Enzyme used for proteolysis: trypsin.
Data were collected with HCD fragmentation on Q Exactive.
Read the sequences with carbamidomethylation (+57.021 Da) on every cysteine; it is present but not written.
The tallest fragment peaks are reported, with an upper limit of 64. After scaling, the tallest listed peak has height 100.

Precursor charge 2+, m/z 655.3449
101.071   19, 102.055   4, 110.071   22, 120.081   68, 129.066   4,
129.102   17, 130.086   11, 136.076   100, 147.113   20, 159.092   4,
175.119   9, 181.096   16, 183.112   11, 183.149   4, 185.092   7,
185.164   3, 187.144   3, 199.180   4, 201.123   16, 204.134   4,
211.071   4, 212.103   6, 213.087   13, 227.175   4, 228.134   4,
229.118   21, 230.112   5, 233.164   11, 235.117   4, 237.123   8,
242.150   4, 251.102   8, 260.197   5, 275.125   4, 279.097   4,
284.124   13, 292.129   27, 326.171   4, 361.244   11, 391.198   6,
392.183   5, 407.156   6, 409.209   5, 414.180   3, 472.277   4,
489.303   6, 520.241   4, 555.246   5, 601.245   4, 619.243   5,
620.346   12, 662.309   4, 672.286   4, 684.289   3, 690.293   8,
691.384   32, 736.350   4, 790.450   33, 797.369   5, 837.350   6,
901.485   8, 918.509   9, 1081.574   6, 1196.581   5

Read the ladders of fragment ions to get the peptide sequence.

The neutral mass of the precursor (m/z 655.3449, 2+) is 1308.675 Da.

y series | from C-terminus | start H2O + H+ (19.018):
y1 147.113: +128.095 = K
y2 260.197: +113.084 = L/I
y3 361.244: +101.047 = T
y4 489.303: +128.059 = Q
y5 620.346: +131.043 = M
y6 691.384: +71.038 = A
y7 790.450: +99.066 = V
y8 918.509: +128.059 = Q
y9 1081.574: +163.065 = Y
Beyond the last y ion, up to the whole peptide (MH+): 228.11 = a mass that would fit D + L/I, or E + V, or M + P

With a proton (1.007) as the starting point, the b ladder from the N-terminus reads:
b2 229.118: +228.111 = a mass that would fit D + L/I, or E + V, or M + P
b3 392.183: +163.065 = Y
b4 520.241: +128.058 = Q

Partial sequence: {228.111}YQVAMQTLK. Leu and Ile weigh the same, so both are written L.

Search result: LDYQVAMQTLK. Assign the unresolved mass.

- LD: calculated 228.111, observed 228.111
Whole peptide: calculated 1308.675 Da, measured 1308.675.

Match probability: 0.99
Labelled peaks: y1+ = 147.113 | y2+ = 260.197 | y3+ = 361.244 | y4+ = 489.303 | y5+ = 620.346 | y6+ = 691.384 | y7+ = 790.450 | y8+ = 918.509 | y9+ = 1081.574 | b2+ = 229.118 | b3+ = 392.183 | b4+ = 520.241 | y1-H2O+ = 129.102 | y1-NH3+ = 130.086 | y4-NH3+ = 472.277 | y8-NH3+ = 901.485 | a2+ = 201.123 | internal QT-H2O = 212.103 | internal QV = 228.134 | internal QT = 230.112 | internal DY-CO = 251.102 | internal DY = 279.097 | internal YQ = 292.129 | internal YQV = 391.198 | internal DYQ = 407.156 | Q immonium = 101.071 | Y immonium = 136.076